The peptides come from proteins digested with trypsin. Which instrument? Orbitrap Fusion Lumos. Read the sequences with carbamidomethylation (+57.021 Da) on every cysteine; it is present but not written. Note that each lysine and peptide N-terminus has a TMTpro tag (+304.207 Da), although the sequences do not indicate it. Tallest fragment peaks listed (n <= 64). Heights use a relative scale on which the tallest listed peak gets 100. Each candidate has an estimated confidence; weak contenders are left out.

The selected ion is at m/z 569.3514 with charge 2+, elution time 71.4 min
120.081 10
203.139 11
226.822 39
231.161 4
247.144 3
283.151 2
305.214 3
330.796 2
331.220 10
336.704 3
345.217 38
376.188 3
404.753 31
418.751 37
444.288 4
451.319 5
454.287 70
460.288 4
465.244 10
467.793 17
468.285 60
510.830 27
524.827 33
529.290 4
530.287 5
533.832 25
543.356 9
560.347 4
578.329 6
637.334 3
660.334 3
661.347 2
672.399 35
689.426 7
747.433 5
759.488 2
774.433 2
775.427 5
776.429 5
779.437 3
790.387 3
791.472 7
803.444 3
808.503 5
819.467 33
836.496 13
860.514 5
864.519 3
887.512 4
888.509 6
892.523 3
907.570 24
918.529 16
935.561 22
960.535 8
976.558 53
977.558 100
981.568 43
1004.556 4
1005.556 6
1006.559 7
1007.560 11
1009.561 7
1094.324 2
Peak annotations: y2+ 203.14; b3+ 689.43; b4+ 836.50; b4++ 418.75; b5+ 935.56; b5++ 468.29; b6++ 524.83; b2-NH3+ 543.36; b3-NH3+ 672.40; b4-NH3+ 819.47; b5-NH3+ 918.53; a4+ 808.50; a5+ 907.57; prec-H2O++ 560.35; int(VEF) 376.19; immonium F 120.08; whole tag 305.21
Call: RVEFVLA
How sure: 0.95
Precursor mass error: +0.4 ppm | Matched intensity: 35% | Bonds covered: 4 of 6 | Observed mass: 1136.688 Da